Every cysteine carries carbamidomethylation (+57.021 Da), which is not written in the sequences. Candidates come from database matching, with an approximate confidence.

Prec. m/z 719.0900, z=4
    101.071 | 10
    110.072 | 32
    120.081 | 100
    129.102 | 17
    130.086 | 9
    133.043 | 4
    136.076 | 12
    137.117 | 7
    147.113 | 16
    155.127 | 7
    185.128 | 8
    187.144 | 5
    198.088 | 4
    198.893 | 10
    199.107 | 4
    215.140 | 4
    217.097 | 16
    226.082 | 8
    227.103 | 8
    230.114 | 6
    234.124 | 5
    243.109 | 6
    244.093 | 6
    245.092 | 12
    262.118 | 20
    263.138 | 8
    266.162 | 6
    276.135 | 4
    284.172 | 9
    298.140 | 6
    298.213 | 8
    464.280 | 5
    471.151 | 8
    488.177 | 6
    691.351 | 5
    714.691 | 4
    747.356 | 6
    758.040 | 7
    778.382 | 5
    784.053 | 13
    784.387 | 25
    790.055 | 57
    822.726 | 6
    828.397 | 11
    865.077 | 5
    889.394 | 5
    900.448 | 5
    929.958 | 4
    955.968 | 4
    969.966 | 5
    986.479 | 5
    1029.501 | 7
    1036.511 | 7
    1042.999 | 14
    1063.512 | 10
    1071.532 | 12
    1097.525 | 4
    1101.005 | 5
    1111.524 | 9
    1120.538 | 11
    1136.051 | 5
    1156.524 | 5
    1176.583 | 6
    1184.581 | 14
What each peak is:
- y1 +K, 147.113
- y2 +H, 284.172
- y7²⁺, 464.280
- y16²⁺, 986.479
- y18²⁺ +AV, 1071.532
- y18³⁺, 714.691
- y19²⁺ +E, 1136.051
- y20²⁺ +P, 1184.581
- y20³⁺, 790.055
- y21³⁺ +D, 828.397
- b2 +FN, 262.118
- y1-H2O, 129.102
- y1-NH3, 130.086
- y2-H2O, 266.162
- b2-NH3, 245.092
- b4-NH3, 488.177
- a2, 234.124
- internal PE-CO, 199.107
- internal PE, 227.103
- internal NQ, 243.109
- internal QD, 244.093
- internal PEA, 298.140
- Q immonium, 101.071
- H immonium, 110.072
- F immonium, 120.081
Putative peptide: FNQDPEAVDEDRSTEPDRLQVFHK via the M+1 peak 0.45; FNQ[Deamidated]DPEAVDEDRSTEPDRLQVFHK 0.40
From protein: Arginyl-tRNA--protein transferase 1 (ATE1, O95260)
Residues: 453-476
Organism: Homo sapiens
Observed mass: 2872.331 Da (M+1 peak)

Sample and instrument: Sample source (organism): Homo sapiens. Protein cleavage by trypsin. The fragmentation method was HCD.